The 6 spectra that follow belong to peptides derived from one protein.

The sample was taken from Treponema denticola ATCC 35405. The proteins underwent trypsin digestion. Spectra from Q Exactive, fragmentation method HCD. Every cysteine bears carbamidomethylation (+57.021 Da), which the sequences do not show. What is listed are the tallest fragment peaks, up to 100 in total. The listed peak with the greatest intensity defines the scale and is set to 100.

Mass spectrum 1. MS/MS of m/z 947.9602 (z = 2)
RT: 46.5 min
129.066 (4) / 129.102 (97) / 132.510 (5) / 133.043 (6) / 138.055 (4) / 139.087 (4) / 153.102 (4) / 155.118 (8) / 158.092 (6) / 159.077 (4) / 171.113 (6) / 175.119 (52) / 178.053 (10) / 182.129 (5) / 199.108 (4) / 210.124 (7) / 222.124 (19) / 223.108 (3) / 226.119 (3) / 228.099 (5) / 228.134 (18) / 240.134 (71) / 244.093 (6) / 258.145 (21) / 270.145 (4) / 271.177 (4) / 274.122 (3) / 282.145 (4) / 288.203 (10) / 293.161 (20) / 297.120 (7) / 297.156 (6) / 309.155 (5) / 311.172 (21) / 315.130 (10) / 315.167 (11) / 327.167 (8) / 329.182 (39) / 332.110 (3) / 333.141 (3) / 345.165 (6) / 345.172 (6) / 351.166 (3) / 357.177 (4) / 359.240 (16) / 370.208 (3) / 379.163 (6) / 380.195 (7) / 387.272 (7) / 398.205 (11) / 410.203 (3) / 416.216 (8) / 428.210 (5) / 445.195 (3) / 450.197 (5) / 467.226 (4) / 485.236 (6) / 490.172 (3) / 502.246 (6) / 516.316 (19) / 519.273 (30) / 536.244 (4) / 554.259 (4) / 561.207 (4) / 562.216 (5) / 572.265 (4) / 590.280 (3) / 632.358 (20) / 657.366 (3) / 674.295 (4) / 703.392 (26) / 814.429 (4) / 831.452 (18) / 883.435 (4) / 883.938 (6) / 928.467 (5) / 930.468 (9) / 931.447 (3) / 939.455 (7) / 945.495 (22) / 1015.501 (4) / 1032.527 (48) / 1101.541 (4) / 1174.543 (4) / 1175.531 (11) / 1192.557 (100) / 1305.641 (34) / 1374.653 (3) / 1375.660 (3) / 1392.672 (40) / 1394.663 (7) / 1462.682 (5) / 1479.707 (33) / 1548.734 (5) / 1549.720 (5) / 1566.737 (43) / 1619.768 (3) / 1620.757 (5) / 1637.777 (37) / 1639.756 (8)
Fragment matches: {"175.119": "y1", "288.203": "y2", "359.240": "y3", "519.273": "y4", "632.358": "y5", "703.392": "y6", "831.452": "y7", "945.495": "y8", "1032.527": "y9", "1192.557": "y10", "1305.641": "y11", "1392.672": "y12", "1479.707": "y13", "1566.737": "y14", "1637.777": "y15", "883.435": "y16^2", "258.145": "b2", "329.182": "b3", "416.216": "b4", "590.280": "b6", "158.092": "y1-17", "271.177": "y2-17", "502.246": "y4-17", "814.429": "y7-17", "928.467": "y8-17", "1015.501": "y9-17", "1174.543": "y10-18", "1175.531": "y10-17", "1374.653": "y12-18", "1375.660": "y12-17", "1462.682": "y13-17", "1548.734": "y14-18", "1549.720": "y14-17", "1619.768": "y15-18", "1620.757": "y15-17", "240.134": "b2-18", "311.172": "b3-18", "398.205": "b4-18", "485.236": "b5-18", "572.265": "b6-18", "939.455": "prec-17^2", "159.077": "internal AS", "274.122": "internal IC", "333.141": "internal ASSS", "490.172": "internal CSNQ", "133.043": "imm C(cam)", "883.938": "y16^2 13C"}
Possible identities:
1. EKASSSICSNQALCALR - very high, 99%

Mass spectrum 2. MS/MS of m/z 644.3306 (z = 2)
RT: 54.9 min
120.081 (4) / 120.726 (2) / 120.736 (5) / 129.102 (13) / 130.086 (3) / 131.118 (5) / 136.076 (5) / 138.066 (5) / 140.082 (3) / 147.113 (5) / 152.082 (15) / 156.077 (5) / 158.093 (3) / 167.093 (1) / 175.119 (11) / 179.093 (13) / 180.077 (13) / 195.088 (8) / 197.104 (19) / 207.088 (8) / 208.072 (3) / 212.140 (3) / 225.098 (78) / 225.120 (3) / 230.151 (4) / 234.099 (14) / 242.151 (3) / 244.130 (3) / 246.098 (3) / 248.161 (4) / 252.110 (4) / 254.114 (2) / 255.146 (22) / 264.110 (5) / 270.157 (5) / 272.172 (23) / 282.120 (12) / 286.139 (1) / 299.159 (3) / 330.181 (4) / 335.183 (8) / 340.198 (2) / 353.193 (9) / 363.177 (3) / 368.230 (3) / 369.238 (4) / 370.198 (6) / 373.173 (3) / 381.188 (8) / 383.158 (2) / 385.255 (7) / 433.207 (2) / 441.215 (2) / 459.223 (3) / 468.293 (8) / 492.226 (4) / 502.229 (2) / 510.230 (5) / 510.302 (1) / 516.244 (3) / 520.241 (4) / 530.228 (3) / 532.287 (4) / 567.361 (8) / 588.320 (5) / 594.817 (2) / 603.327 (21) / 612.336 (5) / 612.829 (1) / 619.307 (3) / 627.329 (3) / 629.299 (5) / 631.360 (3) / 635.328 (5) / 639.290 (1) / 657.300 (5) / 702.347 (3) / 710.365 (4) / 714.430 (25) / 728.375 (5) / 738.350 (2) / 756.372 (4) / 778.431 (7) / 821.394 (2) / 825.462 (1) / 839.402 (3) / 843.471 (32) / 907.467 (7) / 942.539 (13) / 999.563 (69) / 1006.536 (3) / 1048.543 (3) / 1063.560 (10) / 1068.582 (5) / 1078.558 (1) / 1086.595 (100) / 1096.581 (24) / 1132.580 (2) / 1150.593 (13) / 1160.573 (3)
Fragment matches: {"175.119": "y1", "272.172": "y2", "385.255": "y3", "532.287": "y4", "631.360": "y5", "778.431": "y6", "907.467": "y7", "1006.536": "y8", "1063.560": "y9", "1150.593": "y10", "225.098": "b2", "282.120": "b3", "381.188": "b4", "510.230": "b5", "657.300": "b6", "756.372": "b7", "158.093": "y1-17", "255.146": "y2-17", "368.230": "y3-17", "468.293": "y4-64", "567.361": "y5-64", "714.430": "y6-64", "843.471": "y7-64", "942.539": "y8-64", "999.563": "y9-64", "1086.595": "y10-64", "1132.580": "y10-18", "207.088": "b2-18", "264.110": "b3-18", "363.177": "b4-18", "639.290": "b6-18", "738.350": "b7-18", "839.402": "b8-64", "197.104": "a2", "353.193": "a4", "728.375": "a7", "635.328": "prec-18^2", "244.130": "internal SGV", "286.139": "internal GVE", "373.173": "internal SGVE", "433.207": "internal GVEF", "120.081": "imm F"}
Possible identities:
1. HSGVEFVM[Oxidation]IPR - very high, 99%

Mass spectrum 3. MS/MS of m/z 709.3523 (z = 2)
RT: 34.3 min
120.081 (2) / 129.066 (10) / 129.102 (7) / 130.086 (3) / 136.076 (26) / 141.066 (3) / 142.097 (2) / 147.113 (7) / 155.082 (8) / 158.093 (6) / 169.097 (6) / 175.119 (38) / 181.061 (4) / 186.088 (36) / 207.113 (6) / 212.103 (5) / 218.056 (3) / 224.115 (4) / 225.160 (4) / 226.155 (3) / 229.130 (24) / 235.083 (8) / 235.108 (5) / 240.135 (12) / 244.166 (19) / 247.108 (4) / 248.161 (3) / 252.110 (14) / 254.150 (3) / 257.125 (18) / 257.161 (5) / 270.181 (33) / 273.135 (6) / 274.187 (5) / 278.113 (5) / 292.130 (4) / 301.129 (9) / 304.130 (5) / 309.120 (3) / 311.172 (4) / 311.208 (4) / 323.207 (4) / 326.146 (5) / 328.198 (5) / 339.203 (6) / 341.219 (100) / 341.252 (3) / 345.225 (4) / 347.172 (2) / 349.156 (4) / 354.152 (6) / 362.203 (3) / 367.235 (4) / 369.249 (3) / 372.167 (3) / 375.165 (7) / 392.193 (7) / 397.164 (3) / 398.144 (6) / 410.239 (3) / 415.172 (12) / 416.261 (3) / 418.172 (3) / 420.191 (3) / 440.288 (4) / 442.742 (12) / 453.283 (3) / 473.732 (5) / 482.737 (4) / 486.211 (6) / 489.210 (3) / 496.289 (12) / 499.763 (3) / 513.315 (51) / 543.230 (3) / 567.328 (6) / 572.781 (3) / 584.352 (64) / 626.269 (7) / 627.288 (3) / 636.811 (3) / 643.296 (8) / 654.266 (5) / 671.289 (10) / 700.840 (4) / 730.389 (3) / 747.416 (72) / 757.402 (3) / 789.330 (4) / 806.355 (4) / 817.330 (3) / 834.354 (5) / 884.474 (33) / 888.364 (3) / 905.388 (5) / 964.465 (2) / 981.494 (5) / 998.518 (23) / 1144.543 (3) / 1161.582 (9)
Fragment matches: {"175.119": "y1", "274.187": "y2", "345.225": "y3", "416.261": "y4", "513.315": "y5", "584.352": "y6", "747.416": "y7", "884.474": "y8", "442.742": "y8^2", "998.518": "y9", "499.763": "y9^2", "1161.582": "y10", "129.066": "b2", "186.088": "b3", "257.125": "b4", "420.191": "b5", "671.289": "b7", "834.354": "b8", "905.388": "b9", "257.161": "y2-17", "328.198": "y3-17", "496.289": "y5-17", "567.328": "y6-17", "730.389": "y7-17", "981.494": "y9-17", "572.781": "y10-17^2", "636.811": "y12-17^2", "654.266": "b7-17", "817.330": "b8-17", "888.364": "b9-17", "158.093": "a3", "229.130": "a4", "392.193": "a5", "643.296": "a7", "806.355": "a8", "700.840": "prec-17^2", "169.097": "internal AP", "207.113": "internal AY-28", "224.115": "internal NH-28", "235.108": "internal AY", "240.135": "internal APA", "252.110": "internal NH", "273.135": "internal HY-28", "278.113": "internal YN", "292.130": "internal GAY", "301.129": "internal HY", "311.172": "internal APAA", "339.203": "internal PAAV", "372.167": "internal HYA", "415.172": "internal YNH", "486.211": "internal AYNH", "136.076": "imm Y"}
Possible identities:
1. GAGAYNHYAPAAVR - very high, 99%

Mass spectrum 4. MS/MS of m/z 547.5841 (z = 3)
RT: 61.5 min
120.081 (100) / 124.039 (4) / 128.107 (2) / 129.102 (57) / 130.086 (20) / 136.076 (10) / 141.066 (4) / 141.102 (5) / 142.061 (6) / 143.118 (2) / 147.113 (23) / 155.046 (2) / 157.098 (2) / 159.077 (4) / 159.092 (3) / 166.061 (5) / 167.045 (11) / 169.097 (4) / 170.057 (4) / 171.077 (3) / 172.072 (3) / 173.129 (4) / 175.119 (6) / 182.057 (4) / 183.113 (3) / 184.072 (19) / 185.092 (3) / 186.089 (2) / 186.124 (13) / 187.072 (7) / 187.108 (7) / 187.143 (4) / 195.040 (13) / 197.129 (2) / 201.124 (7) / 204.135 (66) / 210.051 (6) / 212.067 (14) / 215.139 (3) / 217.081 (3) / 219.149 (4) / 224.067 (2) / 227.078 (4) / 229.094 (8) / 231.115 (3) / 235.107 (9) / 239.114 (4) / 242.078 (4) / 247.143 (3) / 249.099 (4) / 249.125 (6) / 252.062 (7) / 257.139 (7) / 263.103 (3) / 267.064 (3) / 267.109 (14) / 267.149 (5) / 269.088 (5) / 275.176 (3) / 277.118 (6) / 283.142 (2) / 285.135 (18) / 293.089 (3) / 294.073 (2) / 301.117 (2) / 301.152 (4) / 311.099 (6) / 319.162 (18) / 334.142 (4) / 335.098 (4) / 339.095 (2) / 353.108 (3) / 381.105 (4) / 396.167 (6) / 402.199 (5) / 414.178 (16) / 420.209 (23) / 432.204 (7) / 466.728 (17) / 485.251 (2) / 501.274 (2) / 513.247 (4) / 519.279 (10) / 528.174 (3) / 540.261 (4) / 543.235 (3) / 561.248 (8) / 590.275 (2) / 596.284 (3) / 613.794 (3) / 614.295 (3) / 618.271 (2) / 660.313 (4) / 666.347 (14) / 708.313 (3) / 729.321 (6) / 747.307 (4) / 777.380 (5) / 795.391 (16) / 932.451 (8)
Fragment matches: {"147.113": "y1", "204.135": "y2", "319.162": "y3", "420.209": "y4", "519.279": "y5", "666.347": "y6", "795.391": "y7", "932.451": "y8", "466.728": "y8^2", "540.261": "y9^2", "613.794": "y10^2", "229.094": "b2", "129.102": "y1-18", "130.086": "y1-17", "186.124": "y2-18", "187.108": "y2-17", "301.152": "y3-18", "402.199": "y4-18", "777.380": "y7-18", "212.067": "b2-17", "269.088": "b3-17", "159.077": "internal GE-28", "172.072": "internal NG", "173.129": "internal VT-28", "183.113": "internal VT-18", "187.072": "internal GE", "201.124": "internal VT", "217.081": "internal TD", "219.149": "internal FV-28", "239.114": "internal HE-28", "247.143": "internal FV", "249.099": "internal HE-18", "249.125": "internal EF-28", "257.139": "internal FH-28", "267.109": "internal HE", "277.118": "internal EF", "285.135": "internal FH", "301.117": "internal NGE", "334.142": "internal GEF", "396.167": "internal FHE-18", "414.178": "internal FHE", "432.204": "internal FFH", "513.247": "internal HEFV", "561.248": "internal EFFH", "120.081": "imm F", "614.295": "y10^2 13C"}
Possible identities:
1. NNGEFFHEFVTDGK - very high, 99%

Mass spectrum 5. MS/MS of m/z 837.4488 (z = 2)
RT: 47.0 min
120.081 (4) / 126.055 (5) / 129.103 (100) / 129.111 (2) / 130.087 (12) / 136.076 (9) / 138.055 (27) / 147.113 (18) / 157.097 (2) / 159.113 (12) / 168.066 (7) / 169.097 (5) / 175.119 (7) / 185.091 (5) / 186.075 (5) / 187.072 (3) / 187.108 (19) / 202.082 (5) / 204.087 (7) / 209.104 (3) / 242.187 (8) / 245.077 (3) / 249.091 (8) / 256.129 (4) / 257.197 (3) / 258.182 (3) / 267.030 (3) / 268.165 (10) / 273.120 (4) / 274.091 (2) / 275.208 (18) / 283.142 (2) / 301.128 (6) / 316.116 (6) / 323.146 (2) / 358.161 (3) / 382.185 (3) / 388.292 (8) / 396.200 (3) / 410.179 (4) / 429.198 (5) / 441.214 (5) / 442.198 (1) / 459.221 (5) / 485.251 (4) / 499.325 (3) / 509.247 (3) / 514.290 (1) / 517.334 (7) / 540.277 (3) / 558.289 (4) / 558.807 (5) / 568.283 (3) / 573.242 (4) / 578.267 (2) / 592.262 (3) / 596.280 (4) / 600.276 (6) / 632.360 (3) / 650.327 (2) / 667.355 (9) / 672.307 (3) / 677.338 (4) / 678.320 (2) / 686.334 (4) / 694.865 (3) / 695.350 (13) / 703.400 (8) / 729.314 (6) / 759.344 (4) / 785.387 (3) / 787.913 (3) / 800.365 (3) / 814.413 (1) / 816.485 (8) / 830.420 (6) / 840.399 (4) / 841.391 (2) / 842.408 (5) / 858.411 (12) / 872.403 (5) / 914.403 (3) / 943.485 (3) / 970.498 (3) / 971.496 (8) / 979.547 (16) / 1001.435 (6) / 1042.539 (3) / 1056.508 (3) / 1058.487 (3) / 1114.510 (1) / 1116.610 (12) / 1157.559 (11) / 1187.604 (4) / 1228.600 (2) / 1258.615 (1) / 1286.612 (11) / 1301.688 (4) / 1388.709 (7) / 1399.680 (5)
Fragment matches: {"147.113": "y1", "275.208": "y2", "388.292": "y3", "517.334": "y4", "632.360": "y5", "703.400": "y6", "816.485": "y7", "979.547": "y8", "1116.610": "y9", "558.807": "y9^2", "1301.688": "y11", "1388.709": "y12", "694.865": "y12^2", "787.913": "y14^2", "187.108": "b2", "558.289": "b6", "695.350": "b7", "858.411": "b8", "971.496": "b9", "1042.539": "b10", "1157.559": "b11", "1286.612": "b12", "1399.680": "b13", "129.103": "y1-18", "130.087": "y1-17", "257.197": "y2-18", "499.325": "y4-18", "169.097": "b2-18", "268.165": "b3-18", "540.277": "b6-18", "677.338": "b7-18", "678.320": "b7-17", "840.399": "b8-18", "841.391": "b8-17", "159.113": "a2", "258.182": "a3", "667.355": "a7", "830.420": "a8", "1258.615": "a12", "187.072": "internal AD", "202.082": "internal SN", "209.104": "internal AH", "242.187": "internal LK", "245.077": "internal DE", "273.120": "internal SNA", "301.128": "internal HY", "316.116": "internal ADE", "323.146": "internal NAH", "358.161": "internal DEL", "410.179": "internal SNAH", "429.198": "internal LADE", "485.251": "internal AHYL", "136.076": "imm Y"}
Possible identities:
1. VSVSNAHYLADELKK - very high, 99%

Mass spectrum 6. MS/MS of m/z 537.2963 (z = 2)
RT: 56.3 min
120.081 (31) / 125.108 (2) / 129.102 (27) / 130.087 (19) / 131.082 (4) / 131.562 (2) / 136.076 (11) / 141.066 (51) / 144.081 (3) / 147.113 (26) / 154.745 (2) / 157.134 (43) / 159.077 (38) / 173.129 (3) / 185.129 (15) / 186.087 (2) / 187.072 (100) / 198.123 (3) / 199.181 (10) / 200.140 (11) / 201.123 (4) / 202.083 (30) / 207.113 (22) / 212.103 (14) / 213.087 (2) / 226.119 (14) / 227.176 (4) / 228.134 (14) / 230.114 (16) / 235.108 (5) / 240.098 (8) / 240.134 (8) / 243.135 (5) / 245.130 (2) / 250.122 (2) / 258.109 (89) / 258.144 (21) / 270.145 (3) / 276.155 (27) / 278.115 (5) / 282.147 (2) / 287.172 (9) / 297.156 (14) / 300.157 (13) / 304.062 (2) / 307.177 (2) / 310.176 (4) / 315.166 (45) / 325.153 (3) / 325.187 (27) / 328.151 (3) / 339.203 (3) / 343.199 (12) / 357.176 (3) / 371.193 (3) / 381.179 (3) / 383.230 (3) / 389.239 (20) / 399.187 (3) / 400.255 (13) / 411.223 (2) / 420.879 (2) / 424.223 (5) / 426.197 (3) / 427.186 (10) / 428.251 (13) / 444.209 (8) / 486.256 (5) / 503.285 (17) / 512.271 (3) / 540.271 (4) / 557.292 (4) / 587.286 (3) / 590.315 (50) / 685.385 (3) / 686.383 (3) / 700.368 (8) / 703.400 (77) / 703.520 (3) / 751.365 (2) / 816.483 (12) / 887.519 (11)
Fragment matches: {"147.113": "y1", "276.155": "y2", "389.239": "y3", "503.285": "y4", "590.315": "y5", "703.400": "y6", "816.483": "y7", "887.519": "y8", "187.072": "b2", "258.109": "b3", "371.193": "b4", "129.102": "y1-18", "130.087": "y1-17", "258.144": "y2-18", "486.256": "y4-17", "685.385": "y6-18", "343.199": "y6-18^2", "240.098": "b3-18", "159.077": "a2", "230.114": "a3", "157.134": "internal AI-28", "173.129": "internal LS-28", "185.129": "internal AI", "199.181": "internal IL-28", "200.140": "internal NL-28", "201.123": "internal LS", "202.083": "internal SN", "227.176": "internal IL", "228.134": "internal NL", "243.135": "internal LE", "297.156": "internal LSN-18", "300.157": "internal DAI", "315.166": "internal LSN", "357.176": "internal NLE", "428.251": "internal ILSN", "444.209": "internal SNLE"}
Possible identities:
1. ADAILSNLEK - very high, 99%

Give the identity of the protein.
Glycine cleavage system P protein, subunit 1 (gcvP1, Q73M84).

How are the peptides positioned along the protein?
GAGAYNHYAPAAVR (69-82), HSGVEFVMIPR (171-181), EKASSSICSNQALCALR (315-331), VSVSNAHYLADELKK (350-364), NNGEFFHEFVTDGK (371-384), ADAILSNLEK (387-396).

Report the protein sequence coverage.
19%, that is 81 of 434 residues.